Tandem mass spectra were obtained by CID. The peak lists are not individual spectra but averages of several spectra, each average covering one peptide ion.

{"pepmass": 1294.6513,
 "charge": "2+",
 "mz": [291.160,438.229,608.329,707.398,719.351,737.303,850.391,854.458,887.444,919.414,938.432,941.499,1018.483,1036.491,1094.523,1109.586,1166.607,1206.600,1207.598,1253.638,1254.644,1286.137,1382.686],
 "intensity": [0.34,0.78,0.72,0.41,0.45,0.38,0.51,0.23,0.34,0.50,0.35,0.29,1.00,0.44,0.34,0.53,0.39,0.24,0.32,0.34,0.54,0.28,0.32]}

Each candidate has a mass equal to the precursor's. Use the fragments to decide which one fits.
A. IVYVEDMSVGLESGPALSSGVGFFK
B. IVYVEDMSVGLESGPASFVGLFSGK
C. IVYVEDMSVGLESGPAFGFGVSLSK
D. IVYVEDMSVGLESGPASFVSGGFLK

Answer: B

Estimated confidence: 99%
Fragment matches: 291.16 -> y3, 438.23 -> y4, 608.33 -> y6, 707.40 -> y7, 719.35 -> b6, 850.39 -> b7, 854.46 -> y8, 919.41 -> b8-H2O, 941.50 -> y9, 1018.48 -> b9-H2O, 1036.49 -> b9, 1109.59 -> y11, 1166.61 -> y12, 1206.60 -> b11, 1207.60 -> b11+i, 1253.64 -> y13, 1286.14 -> parent-NH3(2+), 1382.69 -> y14